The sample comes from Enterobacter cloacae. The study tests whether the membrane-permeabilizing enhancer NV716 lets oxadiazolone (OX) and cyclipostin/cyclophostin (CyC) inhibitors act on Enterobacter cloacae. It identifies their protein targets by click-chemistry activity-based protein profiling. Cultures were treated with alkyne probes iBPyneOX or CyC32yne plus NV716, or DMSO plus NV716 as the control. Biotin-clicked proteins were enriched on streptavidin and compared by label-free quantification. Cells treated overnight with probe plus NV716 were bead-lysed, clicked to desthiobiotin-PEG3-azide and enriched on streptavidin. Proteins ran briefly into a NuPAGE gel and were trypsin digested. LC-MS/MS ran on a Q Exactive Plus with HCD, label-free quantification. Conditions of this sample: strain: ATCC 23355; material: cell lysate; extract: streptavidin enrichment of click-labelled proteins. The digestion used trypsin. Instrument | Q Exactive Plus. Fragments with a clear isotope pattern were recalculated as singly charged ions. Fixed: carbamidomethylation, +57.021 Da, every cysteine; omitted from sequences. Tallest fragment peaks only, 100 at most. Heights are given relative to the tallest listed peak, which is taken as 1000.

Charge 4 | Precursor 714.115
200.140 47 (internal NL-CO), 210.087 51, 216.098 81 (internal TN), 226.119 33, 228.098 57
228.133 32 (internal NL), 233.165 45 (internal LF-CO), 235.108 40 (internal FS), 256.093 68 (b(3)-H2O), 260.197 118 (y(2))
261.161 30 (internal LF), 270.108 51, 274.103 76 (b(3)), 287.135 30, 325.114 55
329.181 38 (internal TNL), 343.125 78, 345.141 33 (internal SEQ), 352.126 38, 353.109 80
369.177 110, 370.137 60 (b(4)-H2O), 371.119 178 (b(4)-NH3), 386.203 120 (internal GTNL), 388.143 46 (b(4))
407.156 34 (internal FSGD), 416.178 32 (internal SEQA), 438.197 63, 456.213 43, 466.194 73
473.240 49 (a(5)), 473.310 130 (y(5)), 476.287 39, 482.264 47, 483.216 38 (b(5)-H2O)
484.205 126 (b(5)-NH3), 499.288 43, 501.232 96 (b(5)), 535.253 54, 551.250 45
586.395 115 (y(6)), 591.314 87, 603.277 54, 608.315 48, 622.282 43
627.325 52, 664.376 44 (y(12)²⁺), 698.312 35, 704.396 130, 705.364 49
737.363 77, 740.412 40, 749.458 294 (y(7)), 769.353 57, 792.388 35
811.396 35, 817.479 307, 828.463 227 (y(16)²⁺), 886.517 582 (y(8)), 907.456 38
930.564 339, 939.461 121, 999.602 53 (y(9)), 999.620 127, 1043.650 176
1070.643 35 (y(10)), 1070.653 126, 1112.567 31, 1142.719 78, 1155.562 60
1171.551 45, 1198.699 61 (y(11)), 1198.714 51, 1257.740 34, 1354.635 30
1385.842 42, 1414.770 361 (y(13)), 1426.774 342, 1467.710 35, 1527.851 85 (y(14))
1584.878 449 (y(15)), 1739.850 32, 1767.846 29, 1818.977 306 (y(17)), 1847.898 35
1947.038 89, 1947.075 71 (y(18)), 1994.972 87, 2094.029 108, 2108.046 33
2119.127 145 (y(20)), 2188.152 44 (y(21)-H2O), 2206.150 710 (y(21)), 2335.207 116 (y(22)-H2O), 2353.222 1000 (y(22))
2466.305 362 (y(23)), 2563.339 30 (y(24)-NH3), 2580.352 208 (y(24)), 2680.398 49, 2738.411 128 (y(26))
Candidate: N[+0.9840]GTNLFSGDKYAGLSEQALHYIGGVIK (confidence 70%)